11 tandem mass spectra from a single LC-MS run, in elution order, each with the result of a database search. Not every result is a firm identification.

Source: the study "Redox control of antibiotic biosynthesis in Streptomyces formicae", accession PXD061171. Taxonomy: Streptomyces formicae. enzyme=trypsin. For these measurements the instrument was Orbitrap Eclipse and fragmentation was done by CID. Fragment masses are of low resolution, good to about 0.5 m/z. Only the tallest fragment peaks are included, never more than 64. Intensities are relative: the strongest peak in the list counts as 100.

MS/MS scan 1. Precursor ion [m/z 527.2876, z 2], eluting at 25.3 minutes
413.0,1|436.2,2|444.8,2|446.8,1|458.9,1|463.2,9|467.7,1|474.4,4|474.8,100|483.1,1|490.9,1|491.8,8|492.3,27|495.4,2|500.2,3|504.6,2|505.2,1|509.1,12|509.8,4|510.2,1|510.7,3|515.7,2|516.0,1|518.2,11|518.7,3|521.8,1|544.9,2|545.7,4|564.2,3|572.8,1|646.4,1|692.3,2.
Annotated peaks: none made
Best hit: no peptide assigned

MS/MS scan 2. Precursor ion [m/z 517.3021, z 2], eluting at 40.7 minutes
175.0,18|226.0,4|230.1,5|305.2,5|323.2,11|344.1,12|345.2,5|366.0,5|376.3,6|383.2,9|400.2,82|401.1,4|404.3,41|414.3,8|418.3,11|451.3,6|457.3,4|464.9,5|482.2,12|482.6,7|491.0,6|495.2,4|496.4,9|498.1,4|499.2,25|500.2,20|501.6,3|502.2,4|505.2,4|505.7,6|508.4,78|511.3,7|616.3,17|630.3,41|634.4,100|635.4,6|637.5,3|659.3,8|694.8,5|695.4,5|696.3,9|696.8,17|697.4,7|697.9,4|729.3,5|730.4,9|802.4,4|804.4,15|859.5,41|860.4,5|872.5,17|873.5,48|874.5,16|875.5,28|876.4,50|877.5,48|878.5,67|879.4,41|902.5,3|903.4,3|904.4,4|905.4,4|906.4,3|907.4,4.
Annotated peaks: 175.0 y1; 630.3 y6; 404.3 b1; 659.3 b4; 730.4 b5; 859.5 b6; 376.3 a1; 508.4 precursor-18^2; 860.4 b6 iso1
Best hit: [+304.2071]-VPSAAER
Estimated confidence: toss-up
Alternative assignments: -

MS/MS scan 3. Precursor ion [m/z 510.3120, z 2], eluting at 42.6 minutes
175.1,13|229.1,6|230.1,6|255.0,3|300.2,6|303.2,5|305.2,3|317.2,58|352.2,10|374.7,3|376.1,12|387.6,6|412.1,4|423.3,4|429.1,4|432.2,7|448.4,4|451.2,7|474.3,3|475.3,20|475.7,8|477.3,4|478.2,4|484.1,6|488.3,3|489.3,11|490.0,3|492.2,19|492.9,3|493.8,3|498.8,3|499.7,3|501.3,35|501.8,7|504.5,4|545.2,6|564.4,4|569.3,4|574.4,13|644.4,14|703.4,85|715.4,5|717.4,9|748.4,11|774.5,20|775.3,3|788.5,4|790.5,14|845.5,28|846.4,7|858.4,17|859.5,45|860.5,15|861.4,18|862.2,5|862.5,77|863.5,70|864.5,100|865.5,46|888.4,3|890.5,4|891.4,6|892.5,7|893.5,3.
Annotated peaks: 175.1 y1; 317.2 y3; 545.2 y5; 644.4 y6; 376.1 b1; 475.3 b2; 574.4 b3; 703.4 b4; 774.5 b5; 845.5 b6; 229.1 y2-17; 300.2 y3-17; 501.3 precursor-18^2; 846.4 b6 iso1
Best hit: [+304.2071]-AVVEAAR
Estimated confidence: likely
Alternative assignments: [+304.2071]-AVLDAAR (long shot)
The fragments do not clearly separate these candidates.

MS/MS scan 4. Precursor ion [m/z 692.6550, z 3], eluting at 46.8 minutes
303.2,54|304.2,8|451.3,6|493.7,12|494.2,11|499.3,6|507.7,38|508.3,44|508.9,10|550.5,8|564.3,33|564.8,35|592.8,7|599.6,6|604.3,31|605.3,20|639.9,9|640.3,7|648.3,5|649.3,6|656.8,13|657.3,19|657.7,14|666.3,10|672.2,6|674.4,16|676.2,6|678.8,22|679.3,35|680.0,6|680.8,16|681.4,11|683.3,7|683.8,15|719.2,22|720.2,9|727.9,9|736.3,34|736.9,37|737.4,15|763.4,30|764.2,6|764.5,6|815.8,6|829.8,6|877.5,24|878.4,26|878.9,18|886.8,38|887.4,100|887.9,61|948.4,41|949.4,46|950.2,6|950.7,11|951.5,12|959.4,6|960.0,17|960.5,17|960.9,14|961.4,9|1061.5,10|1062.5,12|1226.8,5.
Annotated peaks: none made
Best hit: no reliable match

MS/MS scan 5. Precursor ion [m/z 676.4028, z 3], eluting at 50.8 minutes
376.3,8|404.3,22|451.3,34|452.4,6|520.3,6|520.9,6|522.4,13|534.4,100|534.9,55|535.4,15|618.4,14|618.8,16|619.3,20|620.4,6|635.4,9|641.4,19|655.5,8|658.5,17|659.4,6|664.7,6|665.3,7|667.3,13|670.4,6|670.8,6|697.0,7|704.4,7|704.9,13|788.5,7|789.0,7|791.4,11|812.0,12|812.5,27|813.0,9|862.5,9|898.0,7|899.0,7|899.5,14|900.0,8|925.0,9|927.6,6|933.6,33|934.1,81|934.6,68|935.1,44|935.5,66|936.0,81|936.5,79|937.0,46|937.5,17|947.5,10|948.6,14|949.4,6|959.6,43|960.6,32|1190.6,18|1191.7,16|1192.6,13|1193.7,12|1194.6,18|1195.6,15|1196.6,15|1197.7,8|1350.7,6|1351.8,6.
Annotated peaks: 451.3 y1; 522.4 y2; 619.3 y3; 791.4 y5; 862.5 y6; 959.6 y7; 812.5 y10^2; 404.3 b1; 635.4 b3; 534.4 b4^2; 618.8 b6^2; 1350.7 b7; 704.4 b8^2; 788.5 b10^2; 658.5 y4-18; 376.3 a1; 670.4 precursor-18^3; 452.4 y1 iso1; 620.4 y3 iso1; 960.6 y7 iso1
Best hit: [+304.2071]-VC[+57.0215]AK[+304.2071]PADGPAK[+304.2071] isolated at M+1
Estimated confidence: very likely
Alternative assignments: -
Bonds covered: 9 of 10

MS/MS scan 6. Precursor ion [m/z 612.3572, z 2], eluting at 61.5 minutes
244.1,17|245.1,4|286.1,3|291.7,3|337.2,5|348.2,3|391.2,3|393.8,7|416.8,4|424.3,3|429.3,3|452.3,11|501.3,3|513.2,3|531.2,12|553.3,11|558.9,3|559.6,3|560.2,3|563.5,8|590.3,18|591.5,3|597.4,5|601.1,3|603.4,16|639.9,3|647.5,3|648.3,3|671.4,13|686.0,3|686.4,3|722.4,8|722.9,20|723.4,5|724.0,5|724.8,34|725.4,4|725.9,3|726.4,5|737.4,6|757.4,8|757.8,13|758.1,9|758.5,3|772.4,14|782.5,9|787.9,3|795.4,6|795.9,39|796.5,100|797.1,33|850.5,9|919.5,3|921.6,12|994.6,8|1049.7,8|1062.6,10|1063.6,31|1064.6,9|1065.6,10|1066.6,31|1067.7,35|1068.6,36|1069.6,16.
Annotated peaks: 244.1 y4^2; 671.4 y6; 772.4 y7; 452.3 b1; 553.3 b2; 737.4 b4; 850.5 b5; 921.6 b6; 1049.7 b7; 286.1 y2-17; 424.3 a1; 603.4 precursor-18^2
Best hit: [+304.2071]-FTPSLAQR
Estimated confidence: likely
Alternative assignments: -

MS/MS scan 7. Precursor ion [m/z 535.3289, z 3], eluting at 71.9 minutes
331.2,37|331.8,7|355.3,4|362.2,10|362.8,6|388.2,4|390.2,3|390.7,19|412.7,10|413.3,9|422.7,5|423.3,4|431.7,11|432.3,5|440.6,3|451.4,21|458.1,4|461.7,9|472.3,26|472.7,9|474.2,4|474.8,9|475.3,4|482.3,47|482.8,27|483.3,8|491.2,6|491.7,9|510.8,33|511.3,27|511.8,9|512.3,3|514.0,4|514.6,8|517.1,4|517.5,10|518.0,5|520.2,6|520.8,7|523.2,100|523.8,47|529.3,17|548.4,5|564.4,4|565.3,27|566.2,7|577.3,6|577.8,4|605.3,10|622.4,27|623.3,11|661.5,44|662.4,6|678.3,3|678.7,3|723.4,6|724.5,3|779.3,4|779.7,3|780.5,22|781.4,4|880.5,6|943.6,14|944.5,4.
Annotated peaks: 451.4 y1; 564.4 y2; 661.5 y3; 331.2 y3^2; 412.7 y4^2; 780.5 b4; 390.7 b4^2; 943.6 b5; 472.3 b5^2; 529.3 precursor-18^3; 662.4 y3 iso1; 781.4 b4 iso1; 944.5 b5 iso1
Best hit: [+304.2071]-YLQAYPIK[+304.2071]
Estimated confidence: very likely
Alternative assignments: -
Bonds covered: 4 of 7

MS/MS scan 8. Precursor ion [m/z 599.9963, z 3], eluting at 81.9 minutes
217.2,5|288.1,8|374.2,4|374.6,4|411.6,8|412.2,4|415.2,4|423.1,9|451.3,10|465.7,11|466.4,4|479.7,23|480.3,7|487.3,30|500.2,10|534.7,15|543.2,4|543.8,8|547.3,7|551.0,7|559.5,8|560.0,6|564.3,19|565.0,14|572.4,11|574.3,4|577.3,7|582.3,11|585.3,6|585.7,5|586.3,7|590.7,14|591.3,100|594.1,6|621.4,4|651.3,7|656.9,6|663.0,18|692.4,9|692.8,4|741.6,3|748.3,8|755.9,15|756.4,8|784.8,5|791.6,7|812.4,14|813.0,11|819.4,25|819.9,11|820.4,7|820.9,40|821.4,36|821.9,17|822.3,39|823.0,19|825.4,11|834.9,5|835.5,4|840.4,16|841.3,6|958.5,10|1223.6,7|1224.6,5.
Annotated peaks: 621.4 y4; 825.4 y6; 1223.6 y10; 479.7 y12^3; 423.1 b6^2; 487.3 b7^2; 663.0 b10^2; 755.9 b11^2; 812.4 b12^2; 547.3 a3; 1224.6 y10 iso1
Best hit: [+304.2071]-GGRPATEGFFWLR
Estimated confidence: toss-up
Alternative assignments: -

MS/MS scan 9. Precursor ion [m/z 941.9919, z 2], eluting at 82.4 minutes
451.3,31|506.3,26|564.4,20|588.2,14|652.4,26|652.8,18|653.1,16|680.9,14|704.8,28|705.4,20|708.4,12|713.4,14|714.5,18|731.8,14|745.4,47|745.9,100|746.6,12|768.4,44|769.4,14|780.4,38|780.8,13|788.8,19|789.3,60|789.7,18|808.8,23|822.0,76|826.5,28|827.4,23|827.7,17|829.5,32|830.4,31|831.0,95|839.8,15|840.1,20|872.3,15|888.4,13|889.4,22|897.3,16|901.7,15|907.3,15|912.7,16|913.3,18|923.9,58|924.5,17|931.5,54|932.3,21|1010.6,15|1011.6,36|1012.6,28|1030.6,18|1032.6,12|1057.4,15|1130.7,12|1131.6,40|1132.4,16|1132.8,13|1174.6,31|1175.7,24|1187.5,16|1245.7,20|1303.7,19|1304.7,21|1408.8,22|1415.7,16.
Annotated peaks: none made
Best hit: not identified

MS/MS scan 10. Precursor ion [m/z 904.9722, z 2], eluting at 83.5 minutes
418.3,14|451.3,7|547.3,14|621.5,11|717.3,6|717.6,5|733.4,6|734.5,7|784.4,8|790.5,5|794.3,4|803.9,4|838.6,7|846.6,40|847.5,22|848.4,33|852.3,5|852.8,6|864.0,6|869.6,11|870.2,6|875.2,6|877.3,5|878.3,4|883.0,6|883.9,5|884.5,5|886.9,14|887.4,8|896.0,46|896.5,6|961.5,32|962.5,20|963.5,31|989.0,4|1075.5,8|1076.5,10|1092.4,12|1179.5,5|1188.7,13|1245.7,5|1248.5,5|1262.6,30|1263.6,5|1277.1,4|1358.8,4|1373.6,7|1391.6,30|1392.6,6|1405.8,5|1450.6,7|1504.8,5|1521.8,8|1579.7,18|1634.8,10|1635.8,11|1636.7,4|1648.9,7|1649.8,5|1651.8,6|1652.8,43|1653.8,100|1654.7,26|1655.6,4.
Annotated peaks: none made
Best hit: no confident match

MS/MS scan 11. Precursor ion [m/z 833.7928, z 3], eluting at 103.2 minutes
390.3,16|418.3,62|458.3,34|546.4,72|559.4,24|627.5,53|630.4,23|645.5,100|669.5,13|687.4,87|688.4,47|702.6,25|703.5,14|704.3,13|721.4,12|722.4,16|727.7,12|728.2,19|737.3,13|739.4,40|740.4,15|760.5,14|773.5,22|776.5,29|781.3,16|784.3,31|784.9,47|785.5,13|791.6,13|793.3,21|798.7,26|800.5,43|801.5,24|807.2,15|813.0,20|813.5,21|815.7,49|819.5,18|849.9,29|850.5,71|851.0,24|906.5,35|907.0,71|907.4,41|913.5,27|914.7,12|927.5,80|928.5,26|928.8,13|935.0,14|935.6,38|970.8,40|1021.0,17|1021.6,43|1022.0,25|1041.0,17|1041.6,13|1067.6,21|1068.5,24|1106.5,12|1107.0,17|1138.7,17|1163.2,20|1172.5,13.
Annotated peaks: none made
Best hit: not identified